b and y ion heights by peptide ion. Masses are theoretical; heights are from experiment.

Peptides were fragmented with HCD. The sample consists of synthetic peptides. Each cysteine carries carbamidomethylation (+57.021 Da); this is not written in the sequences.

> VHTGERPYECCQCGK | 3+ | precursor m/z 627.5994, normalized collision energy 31
147.113 34 (y1);
204.134 82 (y2);
237.135 570 (b2);
338.182 52 (b3);
340.677 4 (b6++);
364.165 92 (y3);
406.646 4 (y6++);
470.735 3 (b8++);
492.223 14 (y4);
535.257 5 (b9++);
601.225 10 (y9++);
615.272 11 (b10++);
652.254 20 (y5);
679.276 28 (y10++);
695.287 9 (b11++);
743.797 15 (y11++);
759.317 11 (b12++);
772.308 251 (y12++);
812.285 38 (y6);
822.832 1000 (y13++);
867.843 8 (b14++);
891.361 29 (y14++);
940.464 4 (b8);
941.327 14 (y7);
1104.391 4 (y8);
1201.443 32 (y9)

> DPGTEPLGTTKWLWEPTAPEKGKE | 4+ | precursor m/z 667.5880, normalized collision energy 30
148.060 189 (y1);
213.087 232 (b2);
270.108 252 (b3);
276.155 21 (y2);
333.177 82 (y3);
344.187 425 (y6++);
371.156 182 (b4);
379.706 151 (y7++);
461.272 108 (y4);
478.756 1000 (y9++);
500.199 318 (b5);
590.314 71 (y5);
597.251 54 (b6);
634.332 92 (y16+++);
636.317 82 (y11++);
642.317 48 (b12++);
687.367 912 (y6);
692.859 49 (y12++);
698.859 119 (b13++);
710.336 61 (b7);
723.384 320 (y19+++);
758.404 315 (y7);
766.399 44 (y20+++);
767.357 48 (b8);
785.899 80 (y13++);
791.899 114 (b14++);
819.088 39 (y22+++);
849.946 33 (y14++);
851.439 33 (y23+++);
856.420 180 (b15++);
859.452 169 (y8);
868.405 59 (b9);
900.470 55 (y15++);
956.505 602 (y9);
969.452 47 (b10);
979.505 124 (y17++);
1084.573 100 (y19++);
1085.547 131 (y10)

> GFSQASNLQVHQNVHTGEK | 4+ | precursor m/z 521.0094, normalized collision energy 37
147.113 477 (y1);
205.097 820 (b2);
286.145 70 (y5++);
292.129 114 (b3);
333.177 467 (y3);
434.225 897 (y4);
525.260 1000 (y9++);
571.283 806 (y5);
574.794 524 (y10++);
638.823 225 (y11++);
670.352 120 (y6);
695.365 543 (y12++);
752.387 331 (y13++);
784.395 604 (y7);
795.903 396 (y14++);
831.421 473 (y15++);
895.451 348 (y16++);
912.453 601 (y8);
1049.512 887 (y9);
1148.581 457 (y10);
1276.639 101 (y11);
1389.723 65 (y12)

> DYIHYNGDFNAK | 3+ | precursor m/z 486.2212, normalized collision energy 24
147.113 32 (y1);
218.150 43 (y2);
240.134 16 (y4++);
279.098 125 (b2);
297.648 9 (y5++);
326.158 11 (y6++);
332.193 58 (y3);
383.180 4 (y7++);
403.677 8 (b6++);
432.188 10 (b7++);
464.712 6 (y8++);
479.261 202 (y4);
489.701 5 (b8++);
529.241 29 (b4);
533.241 373 (y9++);
589.783 1000 (y10++);
594.288 68 (y5);
651.310 127 (y6);
671.315 72 (y11++);
692.304 24 (b5);
765.353 72 (y7);
806.347 14 (b6);
863.368 10 (b7);
928.416 258 (y8);
978.395 11 (b8);
1065.475 8 (y9)

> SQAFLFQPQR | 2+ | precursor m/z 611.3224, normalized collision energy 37
175.119 196 (y1);
216.098 1000 (b2);
287.135 593 (b3);
303.178 19 (y2);
338.182 6 (y5++);
400.230 485 (y3);
434.203 53 (b4);
528.289 182 (y4);
547.287 19 (b5);
675.357 705 (y5);
788.441 584 (y6);
935.510 570 (y7);
1006.547 795 (y8)